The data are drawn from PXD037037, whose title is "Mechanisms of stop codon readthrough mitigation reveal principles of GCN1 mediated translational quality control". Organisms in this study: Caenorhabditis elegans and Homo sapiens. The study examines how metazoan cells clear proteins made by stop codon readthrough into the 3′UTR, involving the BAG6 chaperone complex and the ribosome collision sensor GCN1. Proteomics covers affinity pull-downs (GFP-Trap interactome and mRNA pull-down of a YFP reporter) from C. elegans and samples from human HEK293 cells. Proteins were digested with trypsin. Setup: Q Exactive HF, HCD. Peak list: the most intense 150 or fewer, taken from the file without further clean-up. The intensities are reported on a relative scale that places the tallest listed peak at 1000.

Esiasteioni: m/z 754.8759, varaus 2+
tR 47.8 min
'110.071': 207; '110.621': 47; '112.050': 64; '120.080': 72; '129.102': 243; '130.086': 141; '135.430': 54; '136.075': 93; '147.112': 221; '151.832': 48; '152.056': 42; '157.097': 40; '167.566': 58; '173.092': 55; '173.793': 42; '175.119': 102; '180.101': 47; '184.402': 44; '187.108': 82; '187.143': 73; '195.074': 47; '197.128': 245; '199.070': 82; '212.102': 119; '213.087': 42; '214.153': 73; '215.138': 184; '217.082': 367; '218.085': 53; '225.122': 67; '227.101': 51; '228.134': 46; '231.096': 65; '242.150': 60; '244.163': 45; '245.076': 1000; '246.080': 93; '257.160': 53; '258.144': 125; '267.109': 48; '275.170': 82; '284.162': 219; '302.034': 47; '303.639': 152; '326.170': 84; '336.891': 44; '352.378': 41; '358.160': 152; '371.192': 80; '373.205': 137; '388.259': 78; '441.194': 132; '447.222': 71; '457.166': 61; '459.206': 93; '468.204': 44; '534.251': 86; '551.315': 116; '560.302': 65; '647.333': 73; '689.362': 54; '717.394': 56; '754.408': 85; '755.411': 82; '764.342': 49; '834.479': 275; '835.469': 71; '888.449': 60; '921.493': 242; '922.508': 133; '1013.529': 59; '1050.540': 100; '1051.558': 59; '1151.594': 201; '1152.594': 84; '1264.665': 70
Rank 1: DELTESPK[Carboxymethyl]YIQK
Estimated probability: 75%
Labelled peaks: b2 = 245.076, a2 = 217.082, y6 = 834.479, internal LT-H2O = 197.128, y1-H2O = 129.102, y7 = 921.493, y1 = 147.112, internal PK[Carboxymethyl] = 284.162, y9 = 1151.594, internal LT = 215.138, b3 = 358.160, y1-NH3 = 130.086, b4-H2O = 441.194, y2-NH3 = 258.144, y4 = 551.315, y8 = 1050.540, immonium Y = 136.075, b2+i = 246.080, b4 = 459.206, internal SPK[Carboxymethyl]Y = 534.251, y9+i = 1152.594, y2 = 275.170, internal SPK[Carboxymethyl] = 371.192, y3 = 388.259, internal IQ-CO = 214.153, internal LT-CO = 187.143, internal PK[Carboxymethyl]Y = 447.222, y10 = 1264.665, internal TE = 231.096, internal PK[Carboxymethyl]YI = 560.302, internal IQ = 242.150, y2-H2O = 257.160, a2+i = 218.085, internal TE-H2O = 213.087